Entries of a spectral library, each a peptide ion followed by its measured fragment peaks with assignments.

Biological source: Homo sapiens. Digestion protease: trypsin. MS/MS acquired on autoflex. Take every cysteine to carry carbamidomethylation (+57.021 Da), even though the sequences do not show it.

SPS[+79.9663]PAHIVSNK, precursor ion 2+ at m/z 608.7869
238.115 7
254.109 7 b3-98
330.174 4 y3-18
348.187 18 y3
349.703 6
349.720 5
352.088 7 b3
355.191 6
384.715 4 y7^2+
403.671 6
410.168 4
419.242 5
433.246 12 y8^2+
433.741 5
447.254 13 y4
459.250 5
467.757 47 y9-98^2+
482.695 5
488.267 4
492.180 4 a5
493.226 10
516.288 11 y10-98^2+
516.742 12 y9^2+
517.245 14 y9^2+ isotope
520.176 7 b5
531.259 6
550.785 22
552.260 5
559.267 9 b6-98
559.323 5
559.788 100 prec-98^2+
560.261 15
560.301 23
560.346 8 y5
569.302 4
587.329 4
591.271 4
599.740 10
599.780 7 prec-18^2+
600.272 10 prec-17^2+
600.302 8
605.341 6 internal PAHIVS
657.248 4
672.338 5 b7-98
697.396 25 y6
709.286 5
709.366 5
710.286 7
726.370 4
737.367 5
742.330 5
771.406 9 b8-98
806.347 13
807.343 39
865.482 51 y8
866.517 5
869.386 8 b8
882.417 6
883.428 7
894.375 5
934.509 16 y9-98
956.415 5 b9
981.406 11
1032.488 9 y9
Chance of being right: 0.99